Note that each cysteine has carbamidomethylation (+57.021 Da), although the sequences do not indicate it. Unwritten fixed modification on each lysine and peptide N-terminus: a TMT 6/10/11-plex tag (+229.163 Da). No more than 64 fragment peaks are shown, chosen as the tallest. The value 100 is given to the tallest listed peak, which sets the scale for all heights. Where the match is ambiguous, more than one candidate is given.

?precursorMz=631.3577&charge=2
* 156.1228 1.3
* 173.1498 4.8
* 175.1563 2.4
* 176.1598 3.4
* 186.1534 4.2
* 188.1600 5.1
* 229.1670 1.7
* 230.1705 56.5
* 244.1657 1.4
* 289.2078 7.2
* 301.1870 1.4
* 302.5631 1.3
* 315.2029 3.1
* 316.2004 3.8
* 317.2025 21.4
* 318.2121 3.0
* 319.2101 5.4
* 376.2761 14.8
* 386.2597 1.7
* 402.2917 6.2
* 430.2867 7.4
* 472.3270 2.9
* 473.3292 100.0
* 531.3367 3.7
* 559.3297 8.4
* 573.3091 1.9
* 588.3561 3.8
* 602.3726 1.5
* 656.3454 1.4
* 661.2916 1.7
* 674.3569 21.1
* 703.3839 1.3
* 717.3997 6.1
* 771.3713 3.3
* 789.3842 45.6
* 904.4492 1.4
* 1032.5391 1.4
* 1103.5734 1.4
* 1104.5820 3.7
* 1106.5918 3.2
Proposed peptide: SLEDDPK
ID confidence: 0.99
Molecular formula: C49[13C]8H94N10[15N]2O19
Theoretical neutral mass: 1260.6967 Da
Matched intensity: 81%
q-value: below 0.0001
Protein: Nebulin (Neb, A0A571BF58)
Measured neutral mass: 1260.701 Da
Stretches of unproven order: none
Fragment annotation: 473.3292 is y2 | 230.1705 is cleaved tag | 789.3842 is b5 | 317.2025 is b1 | 674.3569 is b4 | 376.2761 is y1 | 559.3297 is b3 | 430.2867 is b2 | 289.2078 is a1 | 402.2917 is a2 | 588.3561 is y3 | 531.3367 is a3 | 771.3713 is b5-H2O | 656.3454 is b4-H2O | 703.3839 is y4

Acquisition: Derived from Mus musculus. Proteolytic enzyme: trypsin. The spectra were recorded on Q Exactive HF.